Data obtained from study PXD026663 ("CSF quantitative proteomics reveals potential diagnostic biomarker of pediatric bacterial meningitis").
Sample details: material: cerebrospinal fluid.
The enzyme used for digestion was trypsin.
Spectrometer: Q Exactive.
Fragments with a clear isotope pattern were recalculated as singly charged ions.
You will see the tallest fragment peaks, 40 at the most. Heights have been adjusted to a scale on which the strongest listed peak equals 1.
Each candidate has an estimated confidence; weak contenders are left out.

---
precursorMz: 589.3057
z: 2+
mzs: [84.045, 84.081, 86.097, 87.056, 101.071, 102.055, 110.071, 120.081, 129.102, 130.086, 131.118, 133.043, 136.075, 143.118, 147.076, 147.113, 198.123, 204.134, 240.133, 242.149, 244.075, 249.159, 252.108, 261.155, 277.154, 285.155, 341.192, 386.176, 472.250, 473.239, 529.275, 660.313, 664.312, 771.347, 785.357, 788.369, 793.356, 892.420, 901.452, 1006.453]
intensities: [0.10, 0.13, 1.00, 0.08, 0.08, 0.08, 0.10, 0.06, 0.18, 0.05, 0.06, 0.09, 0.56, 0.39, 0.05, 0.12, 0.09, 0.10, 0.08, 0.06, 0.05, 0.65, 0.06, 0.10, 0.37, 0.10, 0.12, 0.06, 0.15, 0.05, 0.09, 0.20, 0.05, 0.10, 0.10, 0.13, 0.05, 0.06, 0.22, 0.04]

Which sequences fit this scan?
LYLQMSTHGK, confident, 99%

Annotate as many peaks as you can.
* 84.045 = imm(Q-NH3)
* 84.081 = imm(K-NH3)
* 86.097 = imm(L/I)
* 101.071 = imm(Q)
* 110.071 = imm(H)
* 129.102 = y1-H2O
* 130.086 = y1-NH3
* 136.075 = imm(Y)
* 147.113 = y1
* 204.134 = y2
* 242.149 = int LQ
* 249.159 = a2
* 277.154 = b2
* 341.192 = y3
* 386.176 = y7-NH3++
* 529.275 = y5
* 660.313 = y6
* 771.347 = y7-NH3
* 788.369 = y7
* 901.452 = y8

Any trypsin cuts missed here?
Missed cleavages: none.

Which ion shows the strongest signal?
For m/z 86.097, the assignment is imm(L/I): the immonium ion of leucine or isoleucine.

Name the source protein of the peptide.
Cartilage acidic protein 1 (CRTAC1, Q9NQ79), residues 319 to 328.